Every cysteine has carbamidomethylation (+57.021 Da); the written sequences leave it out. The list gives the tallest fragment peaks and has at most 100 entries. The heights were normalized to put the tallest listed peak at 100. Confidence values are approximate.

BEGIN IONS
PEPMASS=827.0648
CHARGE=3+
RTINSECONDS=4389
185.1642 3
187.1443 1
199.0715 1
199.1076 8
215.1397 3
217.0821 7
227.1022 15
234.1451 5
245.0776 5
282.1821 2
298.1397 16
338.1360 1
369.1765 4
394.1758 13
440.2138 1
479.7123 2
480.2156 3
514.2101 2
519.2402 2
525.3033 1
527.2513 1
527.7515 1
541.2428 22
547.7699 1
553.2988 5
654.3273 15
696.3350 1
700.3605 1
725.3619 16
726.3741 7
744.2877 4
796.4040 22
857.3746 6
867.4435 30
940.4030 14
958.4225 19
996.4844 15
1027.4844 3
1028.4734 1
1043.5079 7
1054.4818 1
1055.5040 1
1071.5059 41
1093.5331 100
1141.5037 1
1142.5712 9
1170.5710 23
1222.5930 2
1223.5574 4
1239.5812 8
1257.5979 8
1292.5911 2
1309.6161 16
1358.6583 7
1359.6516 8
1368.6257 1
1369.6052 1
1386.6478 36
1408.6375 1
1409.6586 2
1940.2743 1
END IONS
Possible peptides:
#1 DENDNRLTLVSEPEAAALFCSK [0.99]
Modified residues: only the fixed ones
Chemical formula: C104H167N29O39S
Precursor mass error: +1.2 ppm
Bonds covered: 16 of 21
Residues whose order the peaks leave open: D1-E2, N3-R6, S21-K22
Peak identities:
ion	m/z
internal-LT-CO	187.1443
internal-EP-CO	199.1076
internal-LT	215.1397
a2	217.0821
internal-EP	227.1022
y2	234.1451
b2	245.0776
internal-PEA	298.1397
internal-PEAA	369.1765
y3	394.1758
internal-PEAAA	440.2138
b8++	479.7123
b9-H2O++	527.2513
b9-NH3++	527.7515
y4	541.2428
internal-PEAAAL	553.2988
y5	654.3273
y13-NH3++	696.3350
y6	725.3619
b6	744.2877
y7	796.4040
b7	857.3746
y8	867.4435
b8-H2O	940.4030
b8	958.4225
y9	996.4844
b19++	1043.5079
b9-NH3	1054.4818
b9	1071.5059
y10	1093.5331
b10	1170.5710
y11	1222.5930
b11-H2O	1239.5812
b11	1257.5979
y12-NH3	1292.5911
y12	1309.6161
a12	1358.6583
a12 isotope	1359.6516
b12-H2O	1368.6257
b12-NH3	1369.6052
b12	1386.6478

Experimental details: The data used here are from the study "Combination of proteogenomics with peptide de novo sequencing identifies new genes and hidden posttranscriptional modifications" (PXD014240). The sample was obtained from Sordaria macrospora. Sample conditions: strain: R19027 (wild type); genotype: wild type; genome: PRJNA391581; material: mycelium; time: 7 days; medium: BMM liquid medium; method: trypsin digestion, pH 8. Digestion protease: trypsin.